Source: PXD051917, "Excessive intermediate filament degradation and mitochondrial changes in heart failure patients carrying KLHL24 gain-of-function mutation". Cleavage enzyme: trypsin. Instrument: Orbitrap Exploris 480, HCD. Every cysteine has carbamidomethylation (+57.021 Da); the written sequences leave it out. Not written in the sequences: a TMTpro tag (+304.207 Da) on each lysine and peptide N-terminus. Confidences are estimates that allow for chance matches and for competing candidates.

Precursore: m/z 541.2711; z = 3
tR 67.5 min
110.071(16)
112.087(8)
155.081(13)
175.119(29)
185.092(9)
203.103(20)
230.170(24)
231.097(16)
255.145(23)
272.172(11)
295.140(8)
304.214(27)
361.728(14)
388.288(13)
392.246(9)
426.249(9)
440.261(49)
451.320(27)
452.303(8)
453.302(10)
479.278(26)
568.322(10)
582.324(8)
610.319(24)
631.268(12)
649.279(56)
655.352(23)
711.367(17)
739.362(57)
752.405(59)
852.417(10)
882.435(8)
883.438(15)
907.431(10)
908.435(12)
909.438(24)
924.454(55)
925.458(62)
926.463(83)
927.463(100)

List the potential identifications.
{"SSMEMPSQPAPR": "confident, 99%"}

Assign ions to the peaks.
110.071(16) [?]
112.087(8) [immonium R-NH3]
155.081(13) [?]
175.119(29) [y1]
185.092(9) [?]
203.103(20) [?]
230.170(24) [?]
231.097(16) [?]
255.145(23) [y2-NH3]
272.172(11) [y2]
295.140(8) [?]
304.214(27) [?]
361.728(14) [?]
388.288(13) [?]
392.246(9) [b1]
426.249(9) [?]
440.261(49) [y4]
451.320(27) [?]
452.303(8) [?]
453.302(10) [?]
479.278(26) [b2]
568.322(10) [y5]
582.324(8) [a3]
610.319(24) [b3]
631.268(12) [?]
649.279(56) [?]
655.352(23) [y6]
711.367(17) [a4]
739.362(57) [b4]
752.405(59) [y7]
852.417(10) [?]
882.435(8) [?]
883.438(15) [y8]
907.431(10) [?]
908.435(12) [?]
909.438(24) [?]
924.454(55) [?]
925.458(62) [?]
926.463(83) [?]
927.463(100) [?]

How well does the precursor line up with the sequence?
The theoretical value, m/z 541.2714, yields a relative error of -0.6 ppm.

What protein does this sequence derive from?
Ubiquitin carboxyl-terminal hydrolase 28 (USP28, Q96RU2), residues 520 to 531.